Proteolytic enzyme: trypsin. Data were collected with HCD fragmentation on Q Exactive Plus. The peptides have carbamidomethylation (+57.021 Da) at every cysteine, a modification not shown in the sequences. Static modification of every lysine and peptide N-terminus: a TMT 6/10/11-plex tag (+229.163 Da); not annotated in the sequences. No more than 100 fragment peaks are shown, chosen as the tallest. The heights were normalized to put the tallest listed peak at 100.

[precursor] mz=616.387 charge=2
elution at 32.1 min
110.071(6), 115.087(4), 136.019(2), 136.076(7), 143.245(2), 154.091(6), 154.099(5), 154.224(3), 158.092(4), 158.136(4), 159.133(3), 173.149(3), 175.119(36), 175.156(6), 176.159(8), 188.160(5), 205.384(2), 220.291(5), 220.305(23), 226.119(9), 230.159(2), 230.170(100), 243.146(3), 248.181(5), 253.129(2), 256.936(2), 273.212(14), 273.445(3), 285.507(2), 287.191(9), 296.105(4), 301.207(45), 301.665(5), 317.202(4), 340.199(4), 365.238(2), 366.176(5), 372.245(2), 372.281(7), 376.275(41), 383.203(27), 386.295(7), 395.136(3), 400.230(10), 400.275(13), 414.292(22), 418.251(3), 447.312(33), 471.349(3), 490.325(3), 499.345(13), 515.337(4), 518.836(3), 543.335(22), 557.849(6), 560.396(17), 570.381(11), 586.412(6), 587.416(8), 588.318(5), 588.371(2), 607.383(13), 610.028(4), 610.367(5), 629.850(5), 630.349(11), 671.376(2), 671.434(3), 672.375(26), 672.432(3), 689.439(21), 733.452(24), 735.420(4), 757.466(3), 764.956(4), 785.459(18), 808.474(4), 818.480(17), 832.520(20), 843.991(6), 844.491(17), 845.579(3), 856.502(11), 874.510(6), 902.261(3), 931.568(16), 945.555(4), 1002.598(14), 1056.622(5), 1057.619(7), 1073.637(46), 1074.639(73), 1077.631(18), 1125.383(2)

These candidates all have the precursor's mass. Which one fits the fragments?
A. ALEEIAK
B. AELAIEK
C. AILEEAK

A

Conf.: firm, 99%
Ion assignments: 376.275 = y1+, 447.312 = y2+, 560.396 = y3+, 689.439 = y4+, 818.480 = y5+, 931.568 = y6+, 301.207 = b1+, 414.292 = b2+, 543.335 = b3+, 672.375 = b4+, 785.459 = b5+, 856.502 = b6+, 671.434 = y4-H2O+, 273.212 = a1+, 386.295 = a2+, 515.337 = a3+, 757.466 = a5+, 607.383 = precursor-H2O++, 230.170 = whole tag
Probably co-isolated: GLVAYVPQR, charge 2, m/z 616.37; its peaks: 175.119 = y1+, 400.230 = y3+, 400.275 = b2+, 499.345 = b3+, 570.381 = b4+, 945.555 = y8+, 1057.619 = b8+